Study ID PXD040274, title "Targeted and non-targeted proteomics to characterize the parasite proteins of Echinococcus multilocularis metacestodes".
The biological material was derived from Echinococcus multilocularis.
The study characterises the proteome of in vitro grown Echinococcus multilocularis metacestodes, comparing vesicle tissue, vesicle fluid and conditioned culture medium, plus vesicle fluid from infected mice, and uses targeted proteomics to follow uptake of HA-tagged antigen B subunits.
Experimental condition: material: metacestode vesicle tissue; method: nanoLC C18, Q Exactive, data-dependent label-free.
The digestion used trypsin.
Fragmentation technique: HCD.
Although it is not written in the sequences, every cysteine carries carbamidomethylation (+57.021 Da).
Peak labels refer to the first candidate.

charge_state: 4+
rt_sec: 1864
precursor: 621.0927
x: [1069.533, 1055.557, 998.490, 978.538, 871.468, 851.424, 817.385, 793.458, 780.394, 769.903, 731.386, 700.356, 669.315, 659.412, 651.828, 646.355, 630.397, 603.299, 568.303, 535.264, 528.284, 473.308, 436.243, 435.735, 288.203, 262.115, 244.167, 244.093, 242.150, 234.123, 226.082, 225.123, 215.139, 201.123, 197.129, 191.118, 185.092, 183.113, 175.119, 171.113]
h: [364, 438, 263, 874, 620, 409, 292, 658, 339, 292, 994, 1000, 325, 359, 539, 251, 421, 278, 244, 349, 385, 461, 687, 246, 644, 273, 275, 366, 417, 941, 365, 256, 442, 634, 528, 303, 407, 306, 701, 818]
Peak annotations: 473.308 -> y4 | 659.412 -> y6 | 769.903 -> b15++ | 183.113 -> b2-NH3
Peptide call: KALETPAYTIAHNAGVNASVVVQK
Match confidence: 60%
Other possibilities: another sequence or form - 40%